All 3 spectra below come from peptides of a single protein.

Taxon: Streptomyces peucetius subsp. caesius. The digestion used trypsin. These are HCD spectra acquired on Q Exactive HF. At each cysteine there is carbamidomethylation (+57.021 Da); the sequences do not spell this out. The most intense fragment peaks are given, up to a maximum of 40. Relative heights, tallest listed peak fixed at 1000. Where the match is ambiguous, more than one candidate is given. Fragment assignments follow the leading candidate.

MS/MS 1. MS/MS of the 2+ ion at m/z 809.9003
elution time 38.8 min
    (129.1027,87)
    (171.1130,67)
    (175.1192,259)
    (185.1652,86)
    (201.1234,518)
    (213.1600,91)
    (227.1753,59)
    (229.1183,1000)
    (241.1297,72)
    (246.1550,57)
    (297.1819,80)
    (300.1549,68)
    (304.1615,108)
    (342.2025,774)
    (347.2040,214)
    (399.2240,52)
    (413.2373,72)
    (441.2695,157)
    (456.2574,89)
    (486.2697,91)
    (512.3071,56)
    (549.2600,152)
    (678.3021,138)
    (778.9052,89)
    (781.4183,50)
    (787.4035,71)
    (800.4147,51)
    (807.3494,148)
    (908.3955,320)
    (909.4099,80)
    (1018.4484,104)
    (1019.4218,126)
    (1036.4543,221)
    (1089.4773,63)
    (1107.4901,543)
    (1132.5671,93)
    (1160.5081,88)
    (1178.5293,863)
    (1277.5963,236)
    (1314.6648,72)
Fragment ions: y1 175.1192 | y2 246.1550 | y3 347.2040 | y5 549.2600 | y6 678.3021 | y7 807.3494 | y8 908.3955 | y9 1036.4543 | y10 1107.4901 | y11 1178.5293 | y12 1277.5963 | b2 229.1183 | b3 342.2025 | b4 441.2695 | b5 512.3071 | y9-18 1018.4484 | y9-17 1019.4218 | y10-18 1089.4773 | y11-18 1160.5081 | a2 201.1234 | internal-VA 171.1130 | internal-LV-28 185.1652 | internal-LV 213.1600 | internal-LL 227.1753
Candidate: DLLVAAQTEESDTAR (high)

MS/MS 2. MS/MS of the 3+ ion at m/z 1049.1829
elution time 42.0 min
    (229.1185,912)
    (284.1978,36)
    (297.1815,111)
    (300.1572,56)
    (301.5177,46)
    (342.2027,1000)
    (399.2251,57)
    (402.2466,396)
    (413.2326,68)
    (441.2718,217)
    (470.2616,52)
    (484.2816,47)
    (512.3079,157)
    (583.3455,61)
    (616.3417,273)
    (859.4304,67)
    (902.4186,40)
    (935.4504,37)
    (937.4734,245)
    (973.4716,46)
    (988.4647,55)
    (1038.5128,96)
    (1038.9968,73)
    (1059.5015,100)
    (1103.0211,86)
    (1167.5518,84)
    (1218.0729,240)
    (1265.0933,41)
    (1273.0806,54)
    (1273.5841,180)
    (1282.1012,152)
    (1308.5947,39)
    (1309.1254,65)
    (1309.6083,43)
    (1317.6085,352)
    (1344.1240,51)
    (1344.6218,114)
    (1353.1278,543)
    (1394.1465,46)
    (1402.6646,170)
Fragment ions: y3 402.2466 | y5 616.3417 | y7 859.4304 | y8 988.4647 | y9 1059.5015 | y16(2+) 937.4734 | y18(2+) 1038.5128 | y19(2+) 1103.0211 | y20(2+) 1167.5518 | y21(2+) 1218.0729 | y22(2+) 1282.1012 | y23(2+) 1317.6085 | y24(2+) 1353.1278 | y25(2+) 1402.6646 | y25(3+) 935.4504 | b2 229.1185 | b3 342.2027 | b4 441.2718 | b5 512.3079 | b6 583.3455 | y5-17(2+) 300.1572 | y22-18(2+) 1273.0806 | y22-17(2+) 1273.5841 | y23-18(2+) 1308.5947 | y24-18(2+) 1344.1240 | y24-17(2+) 1344.6218 | y25-17(2+) 1394.1465 | internal-LVA 284.1978
Candidate: DLLVAAQTEESDTAREQTKAEQDVDQVR (high)

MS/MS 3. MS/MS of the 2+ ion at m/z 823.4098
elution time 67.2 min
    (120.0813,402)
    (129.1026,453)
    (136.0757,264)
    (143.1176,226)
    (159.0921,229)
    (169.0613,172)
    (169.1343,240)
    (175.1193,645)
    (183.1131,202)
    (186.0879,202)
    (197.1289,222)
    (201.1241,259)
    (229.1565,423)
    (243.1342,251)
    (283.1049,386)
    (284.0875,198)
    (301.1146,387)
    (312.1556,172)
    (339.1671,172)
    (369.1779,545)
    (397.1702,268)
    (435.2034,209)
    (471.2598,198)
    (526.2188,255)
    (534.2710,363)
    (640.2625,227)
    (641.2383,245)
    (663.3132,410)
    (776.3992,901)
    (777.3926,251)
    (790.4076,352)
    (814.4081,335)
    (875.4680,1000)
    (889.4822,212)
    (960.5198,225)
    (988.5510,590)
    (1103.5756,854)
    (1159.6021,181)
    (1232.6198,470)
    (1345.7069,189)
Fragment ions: y1 175.1193 | y3 435.2034 | y4 534.2710 | y5 663.3132 | y6 776.3992 | y7 875.4680 | y8 988.5510 | y9 1103.5756 | y10 1232.6198 | y11 1345.7069 | b2 186.0879 | b3 301.1146 | b2-17 169.0613 | b3-18 283.1049 | b3-17 284.0875 | b4-17 397.1702 | b5-17 526.2188 | b6-18 640.2625 | b6-17 641.2383 | parent-18(2+) 814.4081 | internal-LE 243.1342
Candidate: QGDLEDIVLEVMER (high)

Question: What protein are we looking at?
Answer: C4-type zinc ribbon domain-containing protein (OGH68_10120, A0ABY6IJV6).

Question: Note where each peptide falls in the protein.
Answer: DLLVAAQTEESDTAR (49-63), DLLVAAQTEESDTAREQTKAEQDVDQVR (49-76), QGDLEDIVLEVMER (111-124).

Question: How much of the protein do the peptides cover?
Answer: Residue count: 42 covered of 247 total (17%).